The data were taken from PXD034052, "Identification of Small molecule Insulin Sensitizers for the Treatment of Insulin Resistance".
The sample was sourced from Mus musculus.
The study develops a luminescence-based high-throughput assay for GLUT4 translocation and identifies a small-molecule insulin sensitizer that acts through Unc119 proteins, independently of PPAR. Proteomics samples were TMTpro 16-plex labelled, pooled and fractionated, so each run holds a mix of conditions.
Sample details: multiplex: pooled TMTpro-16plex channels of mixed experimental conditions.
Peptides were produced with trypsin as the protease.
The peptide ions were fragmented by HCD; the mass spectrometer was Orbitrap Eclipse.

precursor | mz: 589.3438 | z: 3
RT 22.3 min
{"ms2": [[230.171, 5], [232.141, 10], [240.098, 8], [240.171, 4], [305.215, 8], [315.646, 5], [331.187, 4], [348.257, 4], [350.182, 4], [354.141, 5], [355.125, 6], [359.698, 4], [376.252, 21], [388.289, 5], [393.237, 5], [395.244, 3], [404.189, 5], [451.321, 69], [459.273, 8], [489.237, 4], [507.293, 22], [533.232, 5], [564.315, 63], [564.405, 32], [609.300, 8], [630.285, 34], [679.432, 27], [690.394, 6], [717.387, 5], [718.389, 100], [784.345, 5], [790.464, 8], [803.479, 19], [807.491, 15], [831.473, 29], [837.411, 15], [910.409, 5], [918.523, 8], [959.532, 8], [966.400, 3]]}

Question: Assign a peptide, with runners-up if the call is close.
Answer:
- [TMTpro]-AMGPGIQQDIK[TMTpro] (near certain, 99%)

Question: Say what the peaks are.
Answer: {"intact tag": 305.215, "a1": 348.257, "b1": 376.252, "y4-H2O²⁺": 395.244, "y1": 451.321, "y5-H2O²⁺": 459.273, "b2": 507.293, "b3": 564.315, "y2": 564.405, "y3": 679.432, "a5": 690.394, "b5": 718.389, "y4-NH3": 790.464, "a6": 803.479, "y4": 807.491, "b6": 831.473, "y5-NH3": 918.523, "b7": 959.532}